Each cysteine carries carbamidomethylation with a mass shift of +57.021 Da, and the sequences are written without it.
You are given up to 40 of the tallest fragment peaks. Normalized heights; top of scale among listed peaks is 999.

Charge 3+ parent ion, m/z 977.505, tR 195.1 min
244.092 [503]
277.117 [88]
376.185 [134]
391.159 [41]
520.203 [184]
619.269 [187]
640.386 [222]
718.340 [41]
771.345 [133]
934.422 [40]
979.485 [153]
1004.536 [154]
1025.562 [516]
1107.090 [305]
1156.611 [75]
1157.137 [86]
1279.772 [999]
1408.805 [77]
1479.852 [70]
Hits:
  DQFEVVYPSVSAEAEPPVTVVDKVVAR - 90%
Modifications: none
Theoretical neutral mass: 2929.5073 Da
Intensity explained: 84%
Bonds covered: 9 of 26
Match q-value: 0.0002
Source protein: Sulfate ABC transporter (sbp-I, Q88EZ5)
Residues: 227-253
Organism: Pseudomonas putida
Residues the ladder does not order: D1-Q2, P8-E13, P16-R27
Peaks accounted for:
1279.77	y(12)
640.39	y(12)^2+
1408.81	y(13)
1479.85	y(14)
1025.56	y(20)^2+
1107.09	y(21)^2+
244.09	b(2)
391.16	b(3)
520.20	b(4)
619.27	b(5)
718.34	b(6)
277.12	internal-FE
376.19	internal-FEV

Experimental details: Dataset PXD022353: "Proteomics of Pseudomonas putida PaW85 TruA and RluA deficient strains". Species: Pseudomonas putida KT2440. Recorded for this sample: strain: PaW85 (KT2440 isogenic); material: whole cells; genotype: rluA deletion; medium: M9 glucose + casamino acids; time: mid-log phase. The proteins were cleaved with trypsin. Measurements were performed with LTQ Orbitrap XL as the instrument.